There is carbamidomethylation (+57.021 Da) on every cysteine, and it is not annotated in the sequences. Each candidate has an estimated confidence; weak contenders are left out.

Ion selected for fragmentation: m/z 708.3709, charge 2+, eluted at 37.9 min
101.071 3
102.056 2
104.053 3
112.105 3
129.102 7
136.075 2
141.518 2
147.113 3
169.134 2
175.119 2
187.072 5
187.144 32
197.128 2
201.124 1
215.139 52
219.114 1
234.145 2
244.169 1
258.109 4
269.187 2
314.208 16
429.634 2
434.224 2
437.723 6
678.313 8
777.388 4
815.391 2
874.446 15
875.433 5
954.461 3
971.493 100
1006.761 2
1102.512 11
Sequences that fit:
- TLVMPPVSSNGTGR [99%]
Modifications: none; Calculated mass: 1414.7238 Da; Mass error: +2.4 ppm; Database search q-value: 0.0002; From protein: DUF1565 domain-containing protein (TPE_2561, S6A218); Residues: 109-122; Measured neutral mass: 1414.727 Da; Order not fixed by the main ion series: T1-L2, S8-G13
Fragment annotation:
101.071 3 ?
102.056 2 ?
104.053 3 immonium M
112.105 3 ?
129.102 7 ?
136.075 2 ?
141.518 2 ?
147.113 3 ?
169.134 2 ?
175.119 2 y1
187.072 5 ?
187.144 32 a2
197.128 2 b2-H2O
201.124 1 ?
215.139 52 b2
219.114 1 ?
234.145 2 ?
244.169 1 ?
258.109 4 ?
269.187 2 ?
314.208 16 b3
429.634 2 ?
434.224 2 ?
437.723 6 y9++
678.313 8 y7
777.388 4 y8
815.391 2 ?
874.446 15 y9
875.433 5 ?
954.461 3 y10-NH3
971.493 100 y10
1006.761 2 ?
1102.512 11 ?

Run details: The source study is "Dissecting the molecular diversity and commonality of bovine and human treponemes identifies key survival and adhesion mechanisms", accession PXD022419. The sample: organism: Treponema pedis; material: cell pellet. For digestion, trypsin was used. Mass spectrometer: Q Exactive.